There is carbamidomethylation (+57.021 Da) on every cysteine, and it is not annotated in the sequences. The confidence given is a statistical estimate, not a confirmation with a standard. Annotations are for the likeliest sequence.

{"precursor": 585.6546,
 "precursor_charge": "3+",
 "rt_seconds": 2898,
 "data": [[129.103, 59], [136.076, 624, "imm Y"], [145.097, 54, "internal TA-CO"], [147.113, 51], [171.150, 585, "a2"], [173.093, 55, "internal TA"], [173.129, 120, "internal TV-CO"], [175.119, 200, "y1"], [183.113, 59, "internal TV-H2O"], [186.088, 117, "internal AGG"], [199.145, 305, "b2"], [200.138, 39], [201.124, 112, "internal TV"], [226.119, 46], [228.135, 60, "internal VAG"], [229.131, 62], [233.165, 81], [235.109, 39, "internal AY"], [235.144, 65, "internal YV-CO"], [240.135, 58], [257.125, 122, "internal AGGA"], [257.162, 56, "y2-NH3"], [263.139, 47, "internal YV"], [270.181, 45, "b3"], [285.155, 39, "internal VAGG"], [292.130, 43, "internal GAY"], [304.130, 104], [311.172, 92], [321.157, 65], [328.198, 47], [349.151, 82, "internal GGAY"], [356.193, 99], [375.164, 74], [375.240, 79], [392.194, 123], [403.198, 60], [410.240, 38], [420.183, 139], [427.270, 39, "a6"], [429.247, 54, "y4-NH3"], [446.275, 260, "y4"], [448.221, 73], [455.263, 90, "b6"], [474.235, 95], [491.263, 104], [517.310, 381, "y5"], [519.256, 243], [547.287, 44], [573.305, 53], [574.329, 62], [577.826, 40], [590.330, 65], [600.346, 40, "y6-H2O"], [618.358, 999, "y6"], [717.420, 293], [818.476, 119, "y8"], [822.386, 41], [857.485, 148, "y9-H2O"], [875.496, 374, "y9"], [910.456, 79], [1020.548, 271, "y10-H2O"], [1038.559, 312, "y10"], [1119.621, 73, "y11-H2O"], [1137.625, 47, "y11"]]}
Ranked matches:
* VVAGGAYVYGTVTAATVR: confident, 99%
Mods: none; Theoretical neutral mass: 1753.9363 Da; Precursor mass error: +3.2 ppm; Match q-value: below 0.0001; Order taken from the database: G4-A6, T11-V12, A15-V17

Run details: Proteins were digested with trypsin. Fragmentation mode: HCD.